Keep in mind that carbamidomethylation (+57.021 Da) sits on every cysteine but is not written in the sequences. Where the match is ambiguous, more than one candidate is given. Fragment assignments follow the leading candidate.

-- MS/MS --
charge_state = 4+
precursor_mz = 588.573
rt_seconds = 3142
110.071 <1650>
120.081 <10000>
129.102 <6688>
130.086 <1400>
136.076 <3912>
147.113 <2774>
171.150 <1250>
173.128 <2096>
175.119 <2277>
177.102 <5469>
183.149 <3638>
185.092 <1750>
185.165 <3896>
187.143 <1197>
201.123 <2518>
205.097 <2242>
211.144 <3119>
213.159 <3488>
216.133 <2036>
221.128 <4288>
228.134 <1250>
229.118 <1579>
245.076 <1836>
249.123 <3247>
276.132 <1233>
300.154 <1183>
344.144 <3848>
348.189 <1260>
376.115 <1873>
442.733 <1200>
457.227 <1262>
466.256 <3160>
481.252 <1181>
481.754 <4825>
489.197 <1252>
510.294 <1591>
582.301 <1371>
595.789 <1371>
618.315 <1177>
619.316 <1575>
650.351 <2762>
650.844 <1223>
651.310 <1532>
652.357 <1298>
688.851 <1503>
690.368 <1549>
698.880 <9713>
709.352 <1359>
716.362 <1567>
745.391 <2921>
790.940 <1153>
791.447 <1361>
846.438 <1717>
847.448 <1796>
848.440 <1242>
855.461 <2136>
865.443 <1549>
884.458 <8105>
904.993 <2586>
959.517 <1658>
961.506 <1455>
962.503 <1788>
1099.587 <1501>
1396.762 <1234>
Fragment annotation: 120.081 imm. F | 698.880 y13++ | 884.458 y8 | 177.102 a2 | 466.256 y13+++ | 650.351 y6 | 904.993 y17++ | 175.119 y1 | 205.097 b2 | 855.461 y16++ | 110.071 imm. H | 510.294 PLVEA internal | 690.368 y13-NH3++ | 1099.587 y10 | 791.447 y15++ isotope | 1396.762 y13 | 442.733 y8++ | 300.154 VEA internal | 790.940 y15++
Ranking:
* GFQPLVEALPSISKPHSTSTVR (fairly high)
Modifications: none | Elemental formula: C105H171N29O32 | Calculated mass: 2350.2645 Da | Intensity explained: 39% | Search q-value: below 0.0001 | Observed mass: 2350.263 Da | Order taken from the database: G1-F2, Q3-L5, A8-L9, P10-I12, S13-K14, P15-H16, S17-V21

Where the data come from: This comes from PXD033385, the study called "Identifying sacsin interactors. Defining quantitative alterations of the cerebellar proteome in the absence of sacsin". Species listed for the study: Homo sapiens and Mus musculus. Conditions of this sample: strain: C57BL/6; material: cerebellum; genotype: wild type; extract: whole tissue lysate (8 M urea); method: Orbitrap Exploris 480. Digestion of the proteins employed trypsin. How were the ions fragmented? By HCD.